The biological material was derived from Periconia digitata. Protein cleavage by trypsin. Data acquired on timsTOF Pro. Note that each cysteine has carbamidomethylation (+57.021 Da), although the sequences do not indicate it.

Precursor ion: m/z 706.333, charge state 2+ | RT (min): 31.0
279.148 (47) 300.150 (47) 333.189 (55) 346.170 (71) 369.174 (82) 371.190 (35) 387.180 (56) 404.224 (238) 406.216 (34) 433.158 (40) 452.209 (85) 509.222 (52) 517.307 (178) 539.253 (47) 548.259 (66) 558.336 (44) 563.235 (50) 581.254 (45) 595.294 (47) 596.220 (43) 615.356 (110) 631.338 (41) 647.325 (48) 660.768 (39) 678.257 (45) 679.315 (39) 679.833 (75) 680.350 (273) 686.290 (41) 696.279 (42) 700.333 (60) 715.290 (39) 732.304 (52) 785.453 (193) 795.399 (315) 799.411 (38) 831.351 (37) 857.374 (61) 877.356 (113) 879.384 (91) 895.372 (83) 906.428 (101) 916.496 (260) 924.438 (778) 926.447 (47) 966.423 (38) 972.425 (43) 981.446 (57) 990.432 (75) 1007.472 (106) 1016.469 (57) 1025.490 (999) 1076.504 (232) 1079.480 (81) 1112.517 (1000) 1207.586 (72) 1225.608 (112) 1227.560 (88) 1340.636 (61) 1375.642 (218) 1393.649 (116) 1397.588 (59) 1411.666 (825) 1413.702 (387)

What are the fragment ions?
y2 333.189, y3 404.224, y4 517.307, y6 795.399, y7 924.438, y8 1025.490, y9 1112.517, y10 1225.608, b3 300.150, b4 387.180, b7 732.304, b8 895.372, b10 1079.480, y7-H2O 906.428, y8-H2O 1007.472, y9-NH3^2+ 548.259, y10-H2O 1207.586, b4-H2O 369.174, b8-H2O 877.356, b9-H2O 990.432, precursor 1411.666

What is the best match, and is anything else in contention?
{"EGLSTEDYIAWK": "almost certain"}

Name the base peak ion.
Identity of m/z 1112.517: y9 - the last 9 residues (STEDYIAWK), charge 1+.

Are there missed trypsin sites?
Count: 0.

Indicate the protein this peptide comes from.
Glycogen [starch] synthase (PDIGIT_LOCUS2589, A0A9W4U5D1), residues 654 to 665.

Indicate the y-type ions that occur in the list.
y2, y3, y4, y6, y7, y8, y9 and y10.